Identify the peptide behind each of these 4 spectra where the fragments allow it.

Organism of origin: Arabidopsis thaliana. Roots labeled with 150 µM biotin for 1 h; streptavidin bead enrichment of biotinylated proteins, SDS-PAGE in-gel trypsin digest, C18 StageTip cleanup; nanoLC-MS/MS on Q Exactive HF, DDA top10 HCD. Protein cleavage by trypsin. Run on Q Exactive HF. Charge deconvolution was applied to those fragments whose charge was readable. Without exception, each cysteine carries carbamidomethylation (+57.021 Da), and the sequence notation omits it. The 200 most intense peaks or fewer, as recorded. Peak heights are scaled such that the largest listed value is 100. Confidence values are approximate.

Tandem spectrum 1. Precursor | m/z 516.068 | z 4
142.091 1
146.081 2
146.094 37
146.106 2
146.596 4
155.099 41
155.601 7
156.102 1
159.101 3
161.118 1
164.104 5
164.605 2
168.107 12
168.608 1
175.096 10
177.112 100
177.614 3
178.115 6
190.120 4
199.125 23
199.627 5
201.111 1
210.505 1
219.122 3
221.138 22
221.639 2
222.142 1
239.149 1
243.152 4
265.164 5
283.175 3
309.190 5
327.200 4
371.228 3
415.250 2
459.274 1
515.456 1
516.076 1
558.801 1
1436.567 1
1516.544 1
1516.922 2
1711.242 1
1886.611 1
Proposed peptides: no peptide assigned

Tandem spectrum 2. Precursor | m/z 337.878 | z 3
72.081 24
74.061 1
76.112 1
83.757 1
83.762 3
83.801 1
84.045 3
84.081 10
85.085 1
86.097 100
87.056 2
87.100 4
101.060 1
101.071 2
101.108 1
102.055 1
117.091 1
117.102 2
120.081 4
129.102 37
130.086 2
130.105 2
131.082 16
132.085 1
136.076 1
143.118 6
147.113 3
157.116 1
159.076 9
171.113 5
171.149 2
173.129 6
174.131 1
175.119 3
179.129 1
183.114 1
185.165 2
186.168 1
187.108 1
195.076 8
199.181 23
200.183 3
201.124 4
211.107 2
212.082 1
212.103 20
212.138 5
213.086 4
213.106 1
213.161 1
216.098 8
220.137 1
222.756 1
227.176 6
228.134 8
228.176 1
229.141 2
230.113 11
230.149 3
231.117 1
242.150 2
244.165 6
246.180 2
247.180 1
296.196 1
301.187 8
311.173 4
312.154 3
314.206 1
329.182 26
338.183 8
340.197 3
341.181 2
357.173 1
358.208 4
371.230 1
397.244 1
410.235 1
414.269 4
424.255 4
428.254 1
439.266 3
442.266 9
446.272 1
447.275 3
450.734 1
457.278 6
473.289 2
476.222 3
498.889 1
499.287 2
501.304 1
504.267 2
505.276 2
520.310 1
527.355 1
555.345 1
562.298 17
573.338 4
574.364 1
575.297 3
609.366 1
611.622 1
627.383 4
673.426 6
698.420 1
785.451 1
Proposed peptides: none found

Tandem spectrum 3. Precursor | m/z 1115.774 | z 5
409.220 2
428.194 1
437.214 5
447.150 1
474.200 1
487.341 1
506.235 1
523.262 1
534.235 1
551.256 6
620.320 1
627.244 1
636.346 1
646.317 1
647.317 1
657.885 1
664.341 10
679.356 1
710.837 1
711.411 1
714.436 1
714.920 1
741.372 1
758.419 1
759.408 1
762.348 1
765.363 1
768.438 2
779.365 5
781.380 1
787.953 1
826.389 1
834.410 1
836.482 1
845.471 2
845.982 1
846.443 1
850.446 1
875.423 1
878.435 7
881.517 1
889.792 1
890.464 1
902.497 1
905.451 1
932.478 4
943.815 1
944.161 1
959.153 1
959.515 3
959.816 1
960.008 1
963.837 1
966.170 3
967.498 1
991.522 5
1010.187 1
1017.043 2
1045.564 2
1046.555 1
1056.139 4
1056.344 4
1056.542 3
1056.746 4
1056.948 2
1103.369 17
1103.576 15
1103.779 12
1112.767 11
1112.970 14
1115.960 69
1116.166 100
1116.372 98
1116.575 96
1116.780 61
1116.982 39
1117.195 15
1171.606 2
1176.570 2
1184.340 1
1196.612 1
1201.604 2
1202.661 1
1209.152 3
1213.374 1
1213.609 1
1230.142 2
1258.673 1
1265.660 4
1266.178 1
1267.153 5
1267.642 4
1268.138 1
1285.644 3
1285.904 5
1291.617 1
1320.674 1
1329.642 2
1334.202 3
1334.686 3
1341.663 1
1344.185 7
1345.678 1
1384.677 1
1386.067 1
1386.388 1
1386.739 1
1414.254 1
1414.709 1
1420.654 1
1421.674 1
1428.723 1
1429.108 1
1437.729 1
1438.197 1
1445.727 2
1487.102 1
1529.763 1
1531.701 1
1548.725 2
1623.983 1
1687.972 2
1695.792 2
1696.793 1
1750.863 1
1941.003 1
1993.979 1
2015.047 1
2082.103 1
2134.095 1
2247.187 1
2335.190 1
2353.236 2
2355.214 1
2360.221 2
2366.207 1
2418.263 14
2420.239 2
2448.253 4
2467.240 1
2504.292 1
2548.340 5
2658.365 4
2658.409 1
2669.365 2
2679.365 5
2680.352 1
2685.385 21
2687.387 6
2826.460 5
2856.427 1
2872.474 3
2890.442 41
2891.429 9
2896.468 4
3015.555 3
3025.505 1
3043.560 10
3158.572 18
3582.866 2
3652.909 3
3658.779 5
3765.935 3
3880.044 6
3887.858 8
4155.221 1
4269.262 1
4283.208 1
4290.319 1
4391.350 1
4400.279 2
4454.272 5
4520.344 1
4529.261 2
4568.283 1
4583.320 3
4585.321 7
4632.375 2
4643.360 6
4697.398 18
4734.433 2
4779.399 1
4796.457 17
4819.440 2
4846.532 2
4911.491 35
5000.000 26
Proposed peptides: unknown

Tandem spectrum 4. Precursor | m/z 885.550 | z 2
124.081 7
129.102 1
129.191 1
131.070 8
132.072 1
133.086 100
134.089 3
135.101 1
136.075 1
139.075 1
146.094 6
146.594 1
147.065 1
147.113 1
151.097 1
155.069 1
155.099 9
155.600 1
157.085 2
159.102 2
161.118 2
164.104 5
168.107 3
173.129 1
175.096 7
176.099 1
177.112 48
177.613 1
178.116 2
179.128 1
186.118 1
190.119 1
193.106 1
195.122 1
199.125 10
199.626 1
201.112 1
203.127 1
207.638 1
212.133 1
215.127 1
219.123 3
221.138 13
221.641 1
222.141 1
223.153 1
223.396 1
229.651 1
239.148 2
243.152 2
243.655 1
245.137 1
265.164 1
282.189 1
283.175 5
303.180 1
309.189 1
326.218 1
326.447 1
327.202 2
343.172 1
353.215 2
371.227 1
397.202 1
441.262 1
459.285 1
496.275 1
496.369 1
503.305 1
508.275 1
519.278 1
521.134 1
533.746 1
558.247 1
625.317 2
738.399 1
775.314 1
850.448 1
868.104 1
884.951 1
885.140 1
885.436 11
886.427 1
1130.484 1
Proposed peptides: none found